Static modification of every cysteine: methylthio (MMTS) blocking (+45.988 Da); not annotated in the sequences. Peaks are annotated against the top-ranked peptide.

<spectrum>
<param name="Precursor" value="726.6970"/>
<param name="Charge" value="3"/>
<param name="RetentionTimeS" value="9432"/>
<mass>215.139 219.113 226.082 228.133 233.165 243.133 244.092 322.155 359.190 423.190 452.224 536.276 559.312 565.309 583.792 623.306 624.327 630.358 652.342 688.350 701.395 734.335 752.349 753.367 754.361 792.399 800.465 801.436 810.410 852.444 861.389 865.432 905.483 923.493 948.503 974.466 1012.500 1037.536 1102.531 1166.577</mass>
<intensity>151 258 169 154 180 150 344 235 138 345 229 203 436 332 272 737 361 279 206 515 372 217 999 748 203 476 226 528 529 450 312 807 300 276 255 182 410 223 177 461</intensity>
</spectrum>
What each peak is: 215.14 -> int(TI); 226.08 -> int(NE-H2O); 228.13 -> b2; 243.13 -> int(LE); 244.09 -> int(NE); 359.19 -> y3-CH4SO; 423.19 -> y3; 452.22 -> b4; 536.28 -> y4; 559.31 -> y5-CH4SO; 565.31 -> b5; 583.79 -> b11++; 623.31 -> y5; 652.34 -> b6; 688.35 -> y6-CH4SO; 734.34 -> y6-H2O; 752.35 -> y6; 792.40 -> b8-H2O; 801.44 -> y7-CH4SO; 810.41 -> b8; 865.43 -> y7; 905.48 -> b9-H2O; 923.49 -> b9; 948.50 -> y8-CH4SO; 1012.50 -> y8; 1037.54 -> b10; 1166.58 -> b11
Assignment: LNSHISGTINEFLESLM(+15.99)EK
Confidence: very strong
Elemental formula: C94H152N24O33S
Stretches of unproven order: L1-N2, S3-H4, G7-T8, M17-K19

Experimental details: The sample material stems from Saccharomyces cerevisiae. Sample conditions: material: whole cell lysate, affinity pulldown eluate; medium: YPD; time: mid-exponential phase. Digestion protease: trypsin. Note that the instrument was Q Exactive.